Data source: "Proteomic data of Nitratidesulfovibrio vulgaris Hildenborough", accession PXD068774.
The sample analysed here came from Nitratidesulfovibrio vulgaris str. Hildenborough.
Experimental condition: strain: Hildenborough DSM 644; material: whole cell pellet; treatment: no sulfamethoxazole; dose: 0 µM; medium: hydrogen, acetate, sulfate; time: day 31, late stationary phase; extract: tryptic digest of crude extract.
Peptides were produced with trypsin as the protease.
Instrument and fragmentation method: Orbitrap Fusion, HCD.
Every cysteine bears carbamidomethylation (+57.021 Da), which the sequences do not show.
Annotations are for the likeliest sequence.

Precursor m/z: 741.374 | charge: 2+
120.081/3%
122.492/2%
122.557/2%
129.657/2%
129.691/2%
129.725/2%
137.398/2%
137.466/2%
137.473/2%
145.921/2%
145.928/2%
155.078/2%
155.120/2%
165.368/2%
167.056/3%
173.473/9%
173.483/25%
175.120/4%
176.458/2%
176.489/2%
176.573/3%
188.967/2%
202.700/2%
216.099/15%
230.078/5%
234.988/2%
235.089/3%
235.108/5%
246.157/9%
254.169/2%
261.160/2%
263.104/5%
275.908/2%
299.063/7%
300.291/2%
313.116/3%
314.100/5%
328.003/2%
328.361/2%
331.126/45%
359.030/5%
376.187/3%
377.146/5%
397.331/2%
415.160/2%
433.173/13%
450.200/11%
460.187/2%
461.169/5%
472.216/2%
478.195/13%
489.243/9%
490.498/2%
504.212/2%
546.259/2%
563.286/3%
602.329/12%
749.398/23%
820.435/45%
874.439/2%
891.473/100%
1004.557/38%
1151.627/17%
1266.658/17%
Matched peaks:
120.081	imm. F
175.120	y1
216.099	b2
230.078	int. ND
235.108	int. DF-CO
246.157	y2
261.160	int. FI
263.104	int. DF
313.116	b3-H2O
314.100	b3-NH3
331.126	b3
376.187	int. DFI
377.146	int. NDF
450.200	a4
460.187	b4-H2O
461.169	b4-NH3
472.216	y4-NH3
478.195	b4
489.243	y4
602.329	y5
749.398	y6
820.435	y7
874.439	y8-NH3
891.473	y8
1004.557	y9
1151.627	y10
1266.658	y11
Candidates:
1. TNDFIAAFLNEAR 0.99
Theoretical neutral mass: 1480.7310 Da